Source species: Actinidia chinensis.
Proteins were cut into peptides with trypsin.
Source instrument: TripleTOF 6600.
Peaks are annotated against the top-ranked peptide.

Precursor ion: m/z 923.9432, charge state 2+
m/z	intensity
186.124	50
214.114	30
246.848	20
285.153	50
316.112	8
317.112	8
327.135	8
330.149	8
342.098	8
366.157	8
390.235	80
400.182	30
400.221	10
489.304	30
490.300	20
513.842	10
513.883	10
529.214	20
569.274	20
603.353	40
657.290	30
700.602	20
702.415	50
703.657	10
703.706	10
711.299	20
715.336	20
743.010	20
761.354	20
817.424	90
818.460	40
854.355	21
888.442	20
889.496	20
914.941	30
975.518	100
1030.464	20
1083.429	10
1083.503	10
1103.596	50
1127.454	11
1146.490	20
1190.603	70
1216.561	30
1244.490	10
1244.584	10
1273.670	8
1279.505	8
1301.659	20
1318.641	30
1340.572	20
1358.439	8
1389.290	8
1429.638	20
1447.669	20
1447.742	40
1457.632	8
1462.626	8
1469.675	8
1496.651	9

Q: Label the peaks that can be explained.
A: [(390.235, "y4"), (489.304, "y5"), (603.353, "y6"), (702.415, "y7"), (975.518, "y10"), (1190.603, "y12"), (1318.641, "y13"), (285.153, "b3"), (400.182, "b4"), (657.290, "b6"), (1457.632, "b14"), (1301.659, "y13-NH3"), (715.336, "y14-H2O++"), (854.355, "b8-H2O"), (1127.454, "b11-H2O"), (1340.572, "b13-H2O"), (1496.651, "b15-H2O"), (186.124, "a2"), (914.941, "precursor-H2O++"), (316.112, "internal ADE")]

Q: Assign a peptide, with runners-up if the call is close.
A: NVADEQSQSADVNVGSVK (very strong)

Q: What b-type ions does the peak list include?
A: b3, b4, b6 and b14.

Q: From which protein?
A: Actin cytoskeleton-regulatory complex protein (CEY00_Acc10345, A0A2R6R5M6), residues 597 to 614.

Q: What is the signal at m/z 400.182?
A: The ion observed at m/z 400.182 is b4. It represents the first 4 residues (NVAD), charge 1+.